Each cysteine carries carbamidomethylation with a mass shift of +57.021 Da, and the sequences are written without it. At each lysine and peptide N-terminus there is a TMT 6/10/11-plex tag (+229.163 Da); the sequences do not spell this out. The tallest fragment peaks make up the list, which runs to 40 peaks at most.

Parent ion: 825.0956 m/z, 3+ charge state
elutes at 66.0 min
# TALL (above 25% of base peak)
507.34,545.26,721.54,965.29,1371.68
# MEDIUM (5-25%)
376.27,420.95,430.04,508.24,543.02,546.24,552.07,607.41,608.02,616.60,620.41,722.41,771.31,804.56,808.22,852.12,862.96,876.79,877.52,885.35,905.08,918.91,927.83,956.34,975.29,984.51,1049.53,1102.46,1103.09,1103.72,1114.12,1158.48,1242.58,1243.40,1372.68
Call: LSDPEGGVEEEPFHTIMK, secure
Chemical formula: C104[13C]8H175N23[15N]2O35S
Calculated monoisotopic mass: 2472.2612 Da
Error: +1.5 ppm
Bonds covered: 11 of 17
Protein match: Condensin complex subunit 1 (Ncapd2, Q8K2Z4)
Organism: Mus musculus
Measured neutral mass: 2472.265 Da
What each peak is:
  376.27 y(1)
  430.04 y(5)++
  507.34 y(2)
  508.24 y(2) isotope
  545.26 b(3)
  546.24 b(3) isotope
  552.07 y(7)++
  616.60 y(8)++
  620.41 y(3)
  721.54 y(4)
  722.41 y(4) isotope
  771.31 b(5)
  808.22 b(13)++
  852.12 y(13)++
  876.79 b(14)++
  885.35 b(7)
  927.83 b(15)++
  965.29 y(15)++
  984.51 b(8)
  1049.53 b(17)++
  1242.58 b(10)
  1243.40 b(10) isotope
  1371.68 b(11)
  1372.68 b(11) isotope

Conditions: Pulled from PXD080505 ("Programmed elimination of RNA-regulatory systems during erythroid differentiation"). Species in the dataset: Homo sapiens and Mus musculus. Recorded for this sample: material: sorted blood reticulocytes; method: TMT multiplexed, SPS-MS3 with FAIMS; fraction: BPRP fraction 11. Proteolytic enzyme: trypsin. The data were collected using CID fragmentation. Fragment masses are of low resolution, good to about 0.5 m/z.